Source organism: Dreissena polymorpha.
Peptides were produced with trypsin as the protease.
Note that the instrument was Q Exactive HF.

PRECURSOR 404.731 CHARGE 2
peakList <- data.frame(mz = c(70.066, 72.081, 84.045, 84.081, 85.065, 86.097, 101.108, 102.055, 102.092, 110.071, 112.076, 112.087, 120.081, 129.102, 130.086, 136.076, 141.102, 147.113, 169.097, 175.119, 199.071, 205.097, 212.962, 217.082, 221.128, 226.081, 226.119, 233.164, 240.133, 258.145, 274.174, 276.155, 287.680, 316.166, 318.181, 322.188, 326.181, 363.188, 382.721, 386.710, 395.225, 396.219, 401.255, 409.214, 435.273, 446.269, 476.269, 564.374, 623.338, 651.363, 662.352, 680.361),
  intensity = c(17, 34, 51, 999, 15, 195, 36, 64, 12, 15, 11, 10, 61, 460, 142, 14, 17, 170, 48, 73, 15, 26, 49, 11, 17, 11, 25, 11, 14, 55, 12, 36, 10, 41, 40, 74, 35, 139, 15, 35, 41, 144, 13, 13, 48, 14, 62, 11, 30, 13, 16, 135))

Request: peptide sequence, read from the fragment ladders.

The neutral mass of the precursor (m/z 404.731, 2+) is 807.447 Da.

For the y series, read from the C-terminus and start from water plus a proton (19.018):
y1 147.113: +128.095 = K
y2 276.155: +129.042 = E
y3 363.188: +87.033 = S
y4 476.269: +113.081 = L/I
y5 623.338: +147.069 = F
y6 680.361: +57.023 = G
Difference between MH+ and the last y ion: 128.09 = K

The b series is read from the N-terminus and starts from a proton (1.007):
b? 446.269: +445.262 = a gap that this step does not resolve
b? 662.352: +216.083 = a mass that would fit D + T, or E + S
Last b ion to whole peptide (MH+, less water): 128.09 = K

Spectrum assigned to KGFLSEK (calc. 807.449 Da). The steps do not tell L from I, so the letters chosen there are not shown by the ladders.

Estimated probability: 0.99
Peak assignments: y1+ (147.113), y2+ (276.155), y3+ (363.188), y4+ (476.269), y5+ (623.338), y6+ (680.361), b4+ (446.269), b6+ (662.352), y1-H2O+ (129.102), y1-NH3+ (130.086), y2-H2O+ (258.145), b2-NH3+ (169.097), b3-NH3+ (316.166), a1+ (101.108), prec-NH3++ (396.219), internal GFL (318.181), immonium E-H2O (84.045), immonium K-NH3 (84.081), immonium L/I (86.097), immonium E (102.055), immonium F (120.081)